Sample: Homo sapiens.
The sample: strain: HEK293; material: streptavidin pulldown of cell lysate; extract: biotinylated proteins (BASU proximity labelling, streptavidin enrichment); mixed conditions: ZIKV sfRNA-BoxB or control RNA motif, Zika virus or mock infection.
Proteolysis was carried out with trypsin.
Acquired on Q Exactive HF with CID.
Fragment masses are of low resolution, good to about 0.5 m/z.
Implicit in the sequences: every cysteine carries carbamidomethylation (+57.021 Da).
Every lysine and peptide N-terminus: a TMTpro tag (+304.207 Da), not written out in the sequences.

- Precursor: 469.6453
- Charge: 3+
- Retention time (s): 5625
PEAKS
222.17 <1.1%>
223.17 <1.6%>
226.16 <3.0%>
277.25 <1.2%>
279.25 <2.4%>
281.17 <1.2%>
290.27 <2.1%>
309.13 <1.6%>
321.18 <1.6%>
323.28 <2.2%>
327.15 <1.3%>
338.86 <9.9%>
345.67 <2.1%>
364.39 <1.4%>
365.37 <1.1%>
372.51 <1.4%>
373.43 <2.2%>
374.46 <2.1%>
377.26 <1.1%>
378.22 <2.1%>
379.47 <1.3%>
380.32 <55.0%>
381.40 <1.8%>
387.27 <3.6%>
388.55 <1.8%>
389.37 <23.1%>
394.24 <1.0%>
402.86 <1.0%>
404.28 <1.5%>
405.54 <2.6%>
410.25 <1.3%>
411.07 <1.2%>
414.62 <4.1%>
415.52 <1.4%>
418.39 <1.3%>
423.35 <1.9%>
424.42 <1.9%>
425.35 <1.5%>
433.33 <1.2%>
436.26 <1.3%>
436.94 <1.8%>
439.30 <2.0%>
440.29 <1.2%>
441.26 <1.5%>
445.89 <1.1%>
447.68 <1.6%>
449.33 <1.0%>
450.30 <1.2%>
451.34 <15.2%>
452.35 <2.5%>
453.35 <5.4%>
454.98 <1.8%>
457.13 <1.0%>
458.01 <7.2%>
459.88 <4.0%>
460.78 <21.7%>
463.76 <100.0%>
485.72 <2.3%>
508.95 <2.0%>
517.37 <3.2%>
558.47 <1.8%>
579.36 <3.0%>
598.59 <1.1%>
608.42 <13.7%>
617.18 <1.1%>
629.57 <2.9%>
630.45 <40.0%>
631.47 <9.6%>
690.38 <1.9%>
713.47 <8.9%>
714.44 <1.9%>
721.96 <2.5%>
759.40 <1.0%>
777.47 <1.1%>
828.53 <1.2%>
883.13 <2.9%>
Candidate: VLLPTQK (prob. 0.85); or another sequence or form (prob. 0.15)
Chemical formula: C53[13C]14H117N11[15N]4O16
Theoretical neutral mass: 1405.9154 Da
Share of listed intensity explained: 60%
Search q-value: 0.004
Protein's organism: Homo sapiens
Observed mass: 1405.914 Da
Residues the ladder does not order: V1-L2, P4-T5
Identified fragments:
451.34  y1 +K
226.16  y1++
579.36  y2 +Q
290.27  y2++
389.37  y4++ +PT
517.37  b2 +VL
630.45  b3 +L
380.32  y4-H2O++
463.76  precursor-H2O+++
452.35  y1 iso1
631.47  b3 iso1